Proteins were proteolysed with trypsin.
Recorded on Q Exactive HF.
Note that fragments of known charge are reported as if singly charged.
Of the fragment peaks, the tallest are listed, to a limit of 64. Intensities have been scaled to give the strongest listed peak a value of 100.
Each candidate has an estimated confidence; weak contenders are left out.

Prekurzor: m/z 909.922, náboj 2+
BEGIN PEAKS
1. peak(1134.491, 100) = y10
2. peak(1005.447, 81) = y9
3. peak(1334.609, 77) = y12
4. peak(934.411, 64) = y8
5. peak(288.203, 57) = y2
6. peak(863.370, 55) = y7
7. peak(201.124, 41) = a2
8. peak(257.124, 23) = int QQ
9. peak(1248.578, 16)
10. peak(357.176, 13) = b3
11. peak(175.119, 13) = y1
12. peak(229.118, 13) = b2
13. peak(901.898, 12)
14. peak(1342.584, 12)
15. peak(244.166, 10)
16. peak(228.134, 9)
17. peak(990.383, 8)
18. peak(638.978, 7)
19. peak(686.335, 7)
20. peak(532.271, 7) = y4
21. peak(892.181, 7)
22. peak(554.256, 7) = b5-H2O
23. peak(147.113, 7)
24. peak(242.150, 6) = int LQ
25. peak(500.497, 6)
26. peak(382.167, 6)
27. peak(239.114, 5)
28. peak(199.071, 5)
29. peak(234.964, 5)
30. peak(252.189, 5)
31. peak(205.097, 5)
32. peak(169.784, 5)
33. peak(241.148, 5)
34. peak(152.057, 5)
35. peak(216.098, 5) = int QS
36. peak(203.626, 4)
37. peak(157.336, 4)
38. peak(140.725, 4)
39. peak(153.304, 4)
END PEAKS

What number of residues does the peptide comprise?
Peptide length = 16 residues.

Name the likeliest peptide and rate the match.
{"DLQQSIEAASDEEDLR": "confident"}